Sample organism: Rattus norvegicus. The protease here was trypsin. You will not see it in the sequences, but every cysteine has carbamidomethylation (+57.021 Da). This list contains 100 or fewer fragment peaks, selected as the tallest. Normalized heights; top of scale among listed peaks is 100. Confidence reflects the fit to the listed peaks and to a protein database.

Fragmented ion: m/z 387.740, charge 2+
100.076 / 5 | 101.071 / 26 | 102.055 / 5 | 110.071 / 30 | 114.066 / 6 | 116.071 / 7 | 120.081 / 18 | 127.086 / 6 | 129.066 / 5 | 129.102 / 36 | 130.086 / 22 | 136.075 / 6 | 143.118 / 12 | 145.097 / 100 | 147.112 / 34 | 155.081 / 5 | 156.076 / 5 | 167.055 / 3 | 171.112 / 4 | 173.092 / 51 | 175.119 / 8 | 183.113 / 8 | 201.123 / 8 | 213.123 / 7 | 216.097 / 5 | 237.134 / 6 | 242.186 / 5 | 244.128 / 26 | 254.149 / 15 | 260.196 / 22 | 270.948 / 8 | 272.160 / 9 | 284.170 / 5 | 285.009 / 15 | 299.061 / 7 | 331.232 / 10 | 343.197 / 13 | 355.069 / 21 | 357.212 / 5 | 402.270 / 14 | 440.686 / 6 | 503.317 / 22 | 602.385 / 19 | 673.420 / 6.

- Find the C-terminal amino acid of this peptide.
  The residue is lysine (K).

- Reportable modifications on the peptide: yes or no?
  Negative.

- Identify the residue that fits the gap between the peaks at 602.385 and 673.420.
  The residue mass of alanine (A) is 71.037, which matches the gap of 71.035.

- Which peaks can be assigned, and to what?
  y1-H2O+ = 129.10 | y1-NH3+ = 130.09 | int. AV-CO = 143.12 | a2+ = 145.10 | y1+ = 147.11 | b2-H2O+ = 155.08 | int. AV = 171.11 | b2+ = 173.09 | int. VT-H2O = 183.11 | int. VT = 201.12 | y2-H2O+ = 242.19 | int. TAA = 244.13 | b3-H2O+ = 254.15 | y2+ = 260.20 | b3+ = 272.16 | y3+ = 331.23 | int. AVTA = 343.20 | int. TAAL = 357.21 | y4+ = 402.27 | y5+ = 503.32 | y6+ = 602.39 | y7+ = 673.42

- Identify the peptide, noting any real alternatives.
  TAVTAALK
Reliability: very high, 99%
Competing matches: none in contention

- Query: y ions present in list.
  y1, y2, y3, y4, y5, y6 and y7.